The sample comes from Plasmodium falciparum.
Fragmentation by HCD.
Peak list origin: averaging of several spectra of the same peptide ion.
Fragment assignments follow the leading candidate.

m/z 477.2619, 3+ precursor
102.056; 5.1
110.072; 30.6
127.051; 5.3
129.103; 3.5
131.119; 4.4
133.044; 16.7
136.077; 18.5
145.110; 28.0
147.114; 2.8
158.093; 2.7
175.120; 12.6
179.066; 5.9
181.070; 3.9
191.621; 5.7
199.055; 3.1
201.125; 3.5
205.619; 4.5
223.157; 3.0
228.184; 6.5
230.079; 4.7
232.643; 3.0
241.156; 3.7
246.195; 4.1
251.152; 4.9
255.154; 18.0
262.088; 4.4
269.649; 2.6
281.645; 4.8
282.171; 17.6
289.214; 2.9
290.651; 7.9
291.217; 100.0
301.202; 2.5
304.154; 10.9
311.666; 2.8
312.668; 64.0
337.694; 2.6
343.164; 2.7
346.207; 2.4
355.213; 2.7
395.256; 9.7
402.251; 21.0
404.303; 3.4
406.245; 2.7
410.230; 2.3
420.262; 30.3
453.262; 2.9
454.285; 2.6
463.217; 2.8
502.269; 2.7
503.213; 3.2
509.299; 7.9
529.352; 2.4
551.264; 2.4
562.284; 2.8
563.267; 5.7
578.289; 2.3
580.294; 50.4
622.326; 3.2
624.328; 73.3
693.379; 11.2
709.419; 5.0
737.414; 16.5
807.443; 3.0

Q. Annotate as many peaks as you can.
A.
mz,ion
291.217,y(1) +K(itraq4)
420.262,y(2) +E
580.294,y(3) +C(cam)
290.651,y(3)(2+)
693.379,y(4) +L
282.171,b(1) +(itraq4)-H
395.256,b(2) +L
509.299,b(3) +N
255.154,b(3)(2+)
624.328,b(4) +D
312.668,b(4)(2+)
737.414,b(5) +L
402.251,y(2)-H2O
562.284,y(3)-H2O
563.267,y(3)-NH3
281.645,y(3)-H2O(2+)
304.154,b(4)-NH3(2+)
709.419,a(5)
230.079,internal ND
343.164,internal LND
102.056,imm(E)
110.072,imm(H)
133.044,imm(C(cam))
145.110,cleaved tag

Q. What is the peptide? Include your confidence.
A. (itraq4)-HLNDLLC(cam)EK(itraq4)
Chance of being right: 99%
Competing matches: none close

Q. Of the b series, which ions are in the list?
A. b1, b2, b3, b4 and b5.

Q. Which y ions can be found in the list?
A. y1, y2, y3 and y4.